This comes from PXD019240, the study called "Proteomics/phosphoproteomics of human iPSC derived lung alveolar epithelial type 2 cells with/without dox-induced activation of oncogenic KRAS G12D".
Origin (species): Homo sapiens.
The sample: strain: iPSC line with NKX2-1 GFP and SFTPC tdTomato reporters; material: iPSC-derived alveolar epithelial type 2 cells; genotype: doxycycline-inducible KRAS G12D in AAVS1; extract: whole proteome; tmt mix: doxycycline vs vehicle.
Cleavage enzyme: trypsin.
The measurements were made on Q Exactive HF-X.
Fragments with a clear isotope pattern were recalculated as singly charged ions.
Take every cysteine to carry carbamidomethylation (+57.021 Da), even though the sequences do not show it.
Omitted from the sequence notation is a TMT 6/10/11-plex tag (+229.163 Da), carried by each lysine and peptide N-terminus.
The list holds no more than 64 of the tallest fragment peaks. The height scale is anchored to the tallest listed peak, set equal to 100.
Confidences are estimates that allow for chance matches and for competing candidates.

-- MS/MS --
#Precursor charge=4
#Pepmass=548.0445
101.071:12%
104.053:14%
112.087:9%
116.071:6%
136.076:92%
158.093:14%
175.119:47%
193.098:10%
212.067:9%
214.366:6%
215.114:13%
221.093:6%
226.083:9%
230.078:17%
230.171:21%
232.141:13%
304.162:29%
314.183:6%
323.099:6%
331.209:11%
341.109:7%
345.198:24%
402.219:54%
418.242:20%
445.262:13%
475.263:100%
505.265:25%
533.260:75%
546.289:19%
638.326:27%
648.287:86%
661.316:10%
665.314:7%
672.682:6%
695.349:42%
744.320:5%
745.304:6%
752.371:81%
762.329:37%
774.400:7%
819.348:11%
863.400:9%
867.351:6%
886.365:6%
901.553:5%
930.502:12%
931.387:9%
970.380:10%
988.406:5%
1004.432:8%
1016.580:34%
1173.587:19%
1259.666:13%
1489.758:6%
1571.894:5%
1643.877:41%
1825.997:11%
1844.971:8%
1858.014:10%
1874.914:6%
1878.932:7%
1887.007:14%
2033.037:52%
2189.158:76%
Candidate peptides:
#1 DQKADQDRLDLEER | 0.99
Modified residues: only the fixed ones | Chemical formula: C85[13C]8H155N25[15N]2O33 | Calculated monoisotopic mass: 2188.1490 Da | Bonds covered: 9 of 13 | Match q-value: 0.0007 | Source protein: Structural maintenance of chromosomes protein 1A (SMC1A, Q14683) | Position in protein: 399-412 | Protein's organism: Homo sapiens | Precursor neutral mass: 2188.149 Da | Order taken from the database: Q2-A4, Q6-D7, L11-E12
Fragment assignments: 101.071 Q immonium; 112.087 R-NH3 immonium; 158.093 y1-NH3; 175.119 y1; 230.171 tag ion; 304.162 y2; 345.198 b1; 445.262 a2; 546.289 y4; 661.316 y5; 774.400 y6; 901.553 b4; 930.502 y7; 1016.580 b5; 1173.587 y9; 1259.666 b7; 1643.877 b10; 1844.971 y13; 2189.158 precursor